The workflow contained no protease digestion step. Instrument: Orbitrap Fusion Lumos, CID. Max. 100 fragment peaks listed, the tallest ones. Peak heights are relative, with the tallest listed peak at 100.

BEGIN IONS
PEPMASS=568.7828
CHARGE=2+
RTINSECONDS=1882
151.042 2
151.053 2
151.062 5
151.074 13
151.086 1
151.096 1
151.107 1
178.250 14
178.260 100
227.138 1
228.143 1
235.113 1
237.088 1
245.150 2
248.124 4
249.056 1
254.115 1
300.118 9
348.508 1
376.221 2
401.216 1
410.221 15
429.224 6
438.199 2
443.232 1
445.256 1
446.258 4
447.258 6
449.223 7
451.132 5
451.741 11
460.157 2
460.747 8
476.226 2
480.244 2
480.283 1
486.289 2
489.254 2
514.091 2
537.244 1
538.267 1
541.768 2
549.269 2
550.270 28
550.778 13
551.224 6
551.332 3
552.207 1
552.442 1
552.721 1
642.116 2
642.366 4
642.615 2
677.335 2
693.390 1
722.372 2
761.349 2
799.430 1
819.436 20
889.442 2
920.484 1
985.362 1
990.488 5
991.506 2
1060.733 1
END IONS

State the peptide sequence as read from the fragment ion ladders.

For the precursor at m/z 568.7828 in charge state 2+, the neutral mass is 1135.551 Da.

We read the y series from the C-terminus, starting from water plus a proton (19.018):
y2 248.124: +229.106 = a gap (could be Q + T, in either order)
y3 376.221: +128.097 = K
y4 447.258: +71.037 = A
y6 722.372: +275.114 = a gap (could be F + Q, or K + M(+15.99), in either order)
y7 819.436: +97.064 = P
y8 920.484: +101.048 = T
Final y -> MH+: 216.07 = a gap (could be C + L/I, or D + T, or E + S, in either order)

b fragments, read from the N-terminus, starting with one proton (1.007):
b(n) 761.349: +760.342 = an unresolved gap
b(n) 889.442: +128.093 = K
b(n) 990.488: +101.046 = T
Delta mass, final b ion to full peptide (MH+ minus water): 128.06 = Q

Partial sequence: <216.07>TP<275.114>AKTQ.

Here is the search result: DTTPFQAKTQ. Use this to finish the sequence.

216.07: DT, 216.075 by calculation
275.114: FQ, 275.127 by calculation
Peptide mass: 1135.551 Da (calculated).

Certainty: firm, 99%
Marked peaks: 248.124 (y2), 300.118 (b3-H2O), 376.221 (y3), 401.216 (y7-H2O++), 410.221 (y7++), 447.258 (y4), 451.741 (y8-H2O++), 460.747 (y8++), 722.372 (y6), 761.349 (b7), 819.436 (y7), 889.442 (b8), 920.484 (y8), 990.488 (b9)